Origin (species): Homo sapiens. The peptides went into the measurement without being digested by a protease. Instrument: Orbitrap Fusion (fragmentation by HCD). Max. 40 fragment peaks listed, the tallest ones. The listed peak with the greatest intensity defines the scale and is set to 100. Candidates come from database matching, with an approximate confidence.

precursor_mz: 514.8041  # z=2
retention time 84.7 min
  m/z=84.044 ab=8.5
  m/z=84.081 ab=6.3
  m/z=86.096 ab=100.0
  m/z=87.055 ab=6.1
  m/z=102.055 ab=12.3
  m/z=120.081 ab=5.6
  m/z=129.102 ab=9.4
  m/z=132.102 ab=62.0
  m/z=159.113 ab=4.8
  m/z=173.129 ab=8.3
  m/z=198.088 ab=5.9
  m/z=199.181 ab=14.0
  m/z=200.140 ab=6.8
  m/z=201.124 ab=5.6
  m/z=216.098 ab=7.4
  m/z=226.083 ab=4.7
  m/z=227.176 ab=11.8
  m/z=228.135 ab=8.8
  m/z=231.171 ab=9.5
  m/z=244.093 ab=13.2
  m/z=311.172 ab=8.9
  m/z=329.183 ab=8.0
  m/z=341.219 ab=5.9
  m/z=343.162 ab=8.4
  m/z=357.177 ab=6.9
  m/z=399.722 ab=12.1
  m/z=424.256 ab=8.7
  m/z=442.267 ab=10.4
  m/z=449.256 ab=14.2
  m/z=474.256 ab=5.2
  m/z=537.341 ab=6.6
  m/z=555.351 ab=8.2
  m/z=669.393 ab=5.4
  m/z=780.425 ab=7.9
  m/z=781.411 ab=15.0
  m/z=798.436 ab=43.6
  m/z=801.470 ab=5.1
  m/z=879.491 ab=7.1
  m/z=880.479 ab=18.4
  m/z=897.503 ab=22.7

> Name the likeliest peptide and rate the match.
* ILNTINEVI	85%
* QVITLDQVL	10%

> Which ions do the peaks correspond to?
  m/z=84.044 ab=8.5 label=Imm-E-H2O
  m/z=84.081 ab=6.3 label=?
  m/z=86.096 ab=100.0 label=Imm-L/I
  m/z=87.055 ab=6.1 label=Imm-N
  m/z=102.055 ab=12.3 label=Imm-E
  m/z=120.081 ab=5.6 label=?
  m/z=129.102 ab=9.4 label=?
  m/z=132.102 ab=62.0 label=y1
  m/z=159.113 ab=4.8 label=?
  m/z=173.129 ab=8.3 label=?
  m/z=198.088 ab=5.9 label=internal NT-H2O
  m/z=199.181 ab=14.0 label=a2
  m/z=200.140 ab=6.8 label=internal LN-CO
  m/z=201.124 ab=5.6 label=?
  m/z=216.098 ab=7.4 label=internal NT
  m/z=226.083 ab=4.7 label=internal NE-H2O
  m/z=227.176 ab=11.8 label=b2
  m/z=228.135 ab=8.8 label=internal LN
  m/z=231.171 ab=9.5 label=y2
  m/z=244.093 ab=13.2 label=internal NE
  m/z=311.172 ab=8.9 label=internal LNT-H2O
  m/z=329.183 ab=8.0 label=internal LNT
  m/z=341.219 ab=5.9 label=b3
  m/z=343.162 ab=8.4 label=internal NEV
  m/z=357.177 ab=6.9 label=internal INE
  m/z=399.722 ab=12.1 label=?
  m/z=424.256 ab=8.7 label=b4-H2O
  m/z=442.267 ab=10.4 label=b4
  m/z=449.256 ab=14.2 label=?
  m/z=474.256 ab=5.2 label=y4
  m/z=537.341 ab=6.6 label=b5-H2O
  m/z=555.351 ab=8.2 label=b5
  m/z=669.393 ab=5.4 label=b6
  m/z=780.425 ab=7.9 label=b7-H2O
  m/z=781.411 ab=15.0 label=b7-NH3
  m/z=798.436 ab=43.6 label=b7
  m/z=801.470 ab=5.1 label=?
  m/z=879.491 ab=7.1 label=b8-H2O
  m/z=880.479 ab=18.4 label=b8-NH3
  m/z=897.503 ab=22.7 label=b8

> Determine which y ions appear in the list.
y1, y2 and y4.

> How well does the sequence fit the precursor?
Computed m/z 514.8030, giving +2.2 ppm error.

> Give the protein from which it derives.
Catenin delta-1 (CTNND1, O60716), residues 778 to 786.

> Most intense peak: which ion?
The peak at m/z 86.096 belongs to Imm-L/I, i.e. the immonium ion of leucine or isoleucine.